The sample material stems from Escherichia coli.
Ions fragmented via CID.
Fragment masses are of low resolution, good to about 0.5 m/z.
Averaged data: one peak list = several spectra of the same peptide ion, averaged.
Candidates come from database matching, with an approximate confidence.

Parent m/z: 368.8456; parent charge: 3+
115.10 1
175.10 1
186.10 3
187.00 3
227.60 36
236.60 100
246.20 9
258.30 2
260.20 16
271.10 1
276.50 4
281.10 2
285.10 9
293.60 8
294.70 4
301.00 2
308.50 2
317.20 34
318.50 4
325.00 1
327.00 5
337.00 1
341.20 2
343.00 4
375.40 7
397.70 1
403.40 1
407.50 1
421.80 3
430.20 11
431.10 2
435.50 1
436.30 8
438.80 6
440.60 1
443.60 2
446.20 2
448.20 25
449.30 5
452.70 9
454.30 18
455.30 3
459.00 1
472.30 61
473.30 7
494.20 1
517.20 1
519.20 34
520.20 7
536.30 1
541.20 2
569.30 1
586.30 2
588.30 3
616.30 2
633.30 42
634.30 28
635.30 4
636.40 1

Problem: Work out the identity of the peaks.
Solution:
* 246.20 = y2 +AR
* 472.30 = y4 +PE
* 236.60 = y4 2+
* 293.60 = y5 2+ +N
* 448.20 = b3 +HYF
* 519.20 = b4 +A
* 260.20 = b4 2+
* 633.30 = b5 +N
* 317.20 = b5 2+
* 454.30 = y4-H2O
* 285.10 = y5-NH3 2+ or y5-H2O 2+
* 430.20 = b7 2+ or b3-H2O
* 449.30 = b3 isotope
* 473.30 = y4 isotope
* 520.20 = b4 isotope

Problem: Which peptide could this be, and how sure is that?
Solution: HYFANPEAR
Certainty: 0.99